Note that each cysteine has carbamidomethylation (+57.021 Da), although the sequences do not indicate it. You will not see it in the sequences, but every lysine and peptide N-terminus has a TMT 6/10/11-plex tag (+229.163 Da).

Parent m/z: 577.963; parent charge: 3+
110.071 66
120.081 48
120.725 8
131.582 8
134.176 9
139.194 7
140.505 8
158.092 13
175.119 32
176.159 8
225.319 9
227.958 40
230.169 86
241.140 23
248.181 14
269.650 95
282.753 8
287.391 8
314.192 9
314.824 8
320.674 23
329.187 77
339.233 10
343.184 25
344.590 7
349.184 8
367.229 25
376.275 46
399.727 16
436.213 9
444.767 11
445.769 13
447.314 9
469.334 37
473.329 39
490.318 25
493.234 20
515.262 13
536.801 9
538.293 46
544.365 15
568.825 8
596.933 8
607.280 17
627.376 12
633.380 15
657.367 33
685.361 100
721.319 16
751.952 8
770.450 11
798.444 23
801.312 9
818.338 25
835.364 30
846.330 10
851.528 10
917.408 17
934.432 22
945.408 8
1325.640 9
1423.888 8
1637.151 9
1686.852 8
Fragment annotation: 110.071 -> immonium H | 120.081 -> immonium F | 158.092 -> y1-NH3 | 175.119 -> y1 | 230.169 -> whole tag | 241.140 -> b2 2+ | 269.650 -> b3 2+ | 339.233 -> a1 | 343.184 -> b4 2+ | 349.184 -> y3 | 367.229 -> b1 | 399.727 -> b5 2+ | 436.213 -> y4 | 493.234 -> y5 | 515.262 -> y10-H2O 2+ | 538.293 -> b3 | 607.280 -> y6 | 657.367 -> a4 | 685.361 -> b4 | 721.319 -> y7 | 770.450 -> a5 | 798.444 -> b5 | 818.338 -> y8-NH3 | 835.364 -> y8 | 917.408 -> y9-NH3 | 934.432 -> y9
Proposed peptides:
* HNGFIVNNNGSSSR (prob. 99%)
Mods: only the fixed ones | Intensity explained: 59% | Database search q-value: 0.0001 | Protein: WD repeat-containing protein 26 homolog (CG7611, Q7K0L4) | Organism: Drosophila melanogaster

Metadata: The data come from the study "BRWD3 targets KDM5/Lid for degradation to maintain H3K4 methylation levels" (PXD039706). The biological material was derived from Drosophila melanogaster. Experimental condition: material: embryos; time: 18-24 h after egg laying; extract: anti-HA immunoprecipitation; mixed conditions: BRWD3-HA IP and Oregon-R control IP, 3 replicates each. Digest: trypsin. Instrument and fragmentation method: Orbitrap Fusion, HCD.